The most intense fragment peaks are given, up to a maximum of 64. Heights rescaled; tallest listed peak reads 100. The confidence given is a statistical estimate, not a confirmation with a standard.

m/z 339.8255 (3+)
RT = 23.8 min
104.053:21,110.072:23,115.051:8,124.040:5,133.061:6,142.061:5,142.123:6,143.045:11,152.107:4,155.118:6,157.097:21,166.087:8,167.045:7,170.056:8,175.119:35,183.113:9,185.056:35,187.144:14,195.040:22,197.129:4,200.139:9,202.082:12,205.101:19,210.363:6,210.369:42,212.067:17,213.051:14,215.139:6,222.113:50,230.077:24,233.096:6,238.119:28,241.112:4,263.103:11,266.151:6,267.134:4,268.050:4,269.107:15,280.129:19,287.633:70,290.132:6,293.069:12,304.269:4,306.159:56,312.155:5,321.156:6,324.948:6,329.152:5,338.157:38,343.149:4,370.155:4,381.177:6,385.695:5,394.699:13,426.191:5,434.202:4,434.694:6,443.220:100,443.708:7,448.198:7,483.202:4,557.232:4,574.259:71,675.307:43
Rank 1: DNLTMHMR
How sure: 0.99
Modifications: none; Chemical formula: C40H68N14O13S2; Matched intensity: 64%; From protein: Zinc finger protein 64 (ZFP64, Q9NTW7); Order not shown by the fragments: D1-N2
Peaks accounted for:
y1 +R 175.119
y2 +M 306.159
y3 +H 443.220
y3++ 222.113
y4 +M 574.259
y4++ 287.633
y5 +T 675.307
y5++ 338.157
y6++ +L 394.699
b2 +DN 230.077
y5-H2O++ 329.152
y6-H2O++ 385.695
b2-H2O 212.067
b2-NH3 213.051
a2 202.082
internal LT-CO 187.144
internal LT-H2O 197.129
internal TM-CO 205.101
internal LT 215.139
internal TM 233.096
internal MH-CO 241.112
internal MH 269.107
internal TMH 370.155
immonium M 104.053
immonium H 110.072

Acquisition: Organism of origin: Homo sapiens. The sample: strain: U2OS; material: cells; extract: SUMO-modified peptides enriched; method: Q Exactive HF, fractionated; fraction: fraction 2. Protein cleavage by trypsin. Fragmentation by HCD.